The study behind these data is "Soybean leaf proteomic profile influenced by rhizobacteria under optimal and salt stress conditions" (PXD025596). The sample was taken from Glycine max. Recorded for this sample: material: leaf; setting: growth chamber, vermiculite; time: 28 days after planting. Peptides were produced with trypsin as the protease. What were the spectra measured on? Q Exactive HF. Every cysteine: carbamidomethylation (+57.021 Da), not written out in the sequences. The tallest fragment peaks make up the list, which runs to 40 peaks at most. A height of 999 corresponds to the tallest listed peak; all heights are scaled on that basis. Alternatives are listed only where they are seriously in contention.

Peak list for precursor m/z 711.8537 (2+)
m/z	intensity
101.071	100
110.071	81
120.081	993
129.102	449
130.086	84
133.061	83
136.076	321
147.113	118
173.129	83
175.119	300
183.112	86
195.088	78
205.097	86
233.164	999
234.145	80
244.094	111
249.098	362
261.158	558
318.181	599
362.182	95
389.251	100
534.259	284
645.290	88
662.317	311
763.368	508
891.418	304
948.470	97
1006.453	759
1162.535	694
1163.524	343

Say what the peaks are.
ion	m/z
y1 +R	175.119
y5	534.259
y6 +Q	662.317
y7 +T	763.368
y8 +Q	891.418
y9 +D	1006.453
y11 +GV	1162.535
b2 +IF	261.158
b3 +G	318.181
y6-NH3	645.290
a2	233.164
int(FG)	205.097
int(DQ)	244.094
Imm-Q	101.071
Imm-F	120.081

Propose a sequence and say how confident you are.
IFGVDQTQGNTSR
ID confidence: confident, 99%

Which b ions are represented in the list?
b2 and b3.